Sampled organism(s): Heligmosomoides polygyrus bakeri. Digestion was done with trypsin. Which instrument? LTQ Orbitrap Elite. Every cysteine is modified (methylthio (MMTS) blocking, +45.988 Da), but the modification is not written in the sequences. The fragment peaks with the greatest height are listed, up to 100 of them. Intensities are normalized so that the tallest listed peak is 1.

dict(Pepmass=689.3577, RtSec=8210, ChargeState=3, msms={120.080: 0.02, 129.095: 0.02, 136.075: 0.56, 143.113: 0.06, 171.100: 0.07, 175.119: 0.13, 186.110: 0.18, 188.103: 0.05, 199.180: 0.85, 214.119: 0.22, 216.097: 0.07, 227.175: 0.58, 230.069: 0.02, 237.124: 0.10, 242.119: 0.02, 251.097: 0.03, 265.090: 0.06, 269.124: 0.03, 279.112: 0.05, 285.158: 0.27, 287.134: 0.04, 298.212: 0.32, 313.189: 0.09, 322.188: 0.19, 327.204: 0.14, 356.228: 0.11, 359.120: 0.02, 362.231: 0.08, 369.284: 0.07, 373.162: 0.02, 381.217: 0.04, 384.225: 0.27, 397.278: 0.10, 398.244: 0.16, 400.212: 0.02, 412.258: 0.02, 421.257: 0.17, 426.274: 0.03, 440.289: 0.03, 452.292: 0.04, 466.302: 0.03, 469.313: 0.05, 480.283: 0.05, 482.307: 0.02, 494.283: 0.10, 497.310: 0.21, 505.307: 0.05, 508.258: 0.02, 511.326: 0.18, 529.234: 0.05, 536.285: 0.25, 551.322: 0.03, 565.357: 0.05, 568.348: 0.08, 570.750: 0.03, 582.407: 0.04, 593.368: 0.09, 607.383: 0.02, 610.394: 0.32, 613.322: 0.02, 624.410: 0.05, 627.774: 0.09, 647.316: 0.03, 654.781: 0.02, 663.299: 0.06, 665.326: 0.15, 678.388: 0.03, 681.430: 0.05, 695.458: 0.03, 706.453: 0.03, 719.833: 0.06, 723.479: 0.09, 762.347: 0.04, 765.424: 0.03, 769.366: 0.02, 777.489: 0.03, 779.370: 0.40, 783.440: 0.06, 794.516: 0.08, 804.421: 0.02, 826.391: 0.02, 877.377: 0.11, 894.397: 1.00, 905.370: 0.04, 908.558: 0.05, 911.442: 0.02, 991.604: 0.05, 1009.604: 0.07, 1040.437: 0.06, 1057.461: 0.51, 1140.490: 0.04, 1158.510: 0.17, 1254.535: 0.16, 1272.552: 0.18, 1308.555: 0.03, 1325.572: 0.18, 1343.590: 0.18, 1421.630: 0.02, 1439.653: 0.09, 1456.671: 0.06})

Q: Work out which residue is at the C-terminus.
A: Arginine, i.e. R.

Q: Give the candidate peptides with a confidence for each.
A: LLAVNVLANTYDNEDVFR
Confidence: 99%

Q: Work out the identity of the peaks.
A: 175.119: y1, 322.188: y2, 421.257: y3, 536.285: y4, 665.326: y5, 779.370: y6, 894.397: y7, 1057.461: y8, 529.234: y8++, 1158.510: y9, 1272.552: y10, 1343.590: y11, 1456.671: y12, 227.175: b2, 298.212: b3, 397.278: b4, 511.326: b5, 610.394: b6, 723.479: b7, 794.516: b8, 908.558: b9, 1009.604: b10, 647.316: y5-H2O, 762.347: y6-NH3, 877.377: y7-NH3, 1040.437: y8-NH3, 1140.490: y9-H2O, 570.750: y9-H2O++, 1254.535: y10-H2O, 627.774: y10-H2O++, 1325.572: y11-H2O, 663.299: y11-H2O++, 1439.653: y12-NH3, 719.833: y12-H2O++, 769.366: y13-H2O++, 826.391: y14-H2O++, 911.442: y16-H2O++, 593.368: b6-NH3, 706.453: b7-NH3, 777.489: b8-NH3, 991.604: b10-H2O, 199.180: a2, 369.284: a4, 188.103: internal NT-CO, 214.119: internal VN, 216.097: internal NT, 269.124: internal ANT-H2O, 285.158: internal AVN, 287.134: internal ANT, 313.189: internal VNV, 327.204: internal NVL, 359.120: internal DNE, 384.225: internal AVNV, 398.244: internal LAVN, 426.274: internal VNVL, 120.080: immonium F, 136.075: immonium Y

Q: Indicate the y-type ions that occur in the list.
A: y1, y2, y3, y4, y5, y6, y7, y8, y9, y10, y11 and y12.

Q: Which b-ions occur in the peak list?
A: b2, b3, b4, b5, b6, b7, b8, b9 and b10.

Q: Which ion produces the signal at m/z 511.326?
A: That peak, m/z 511.326, is b5: the first 5 residues (LLAVN), charge 1+.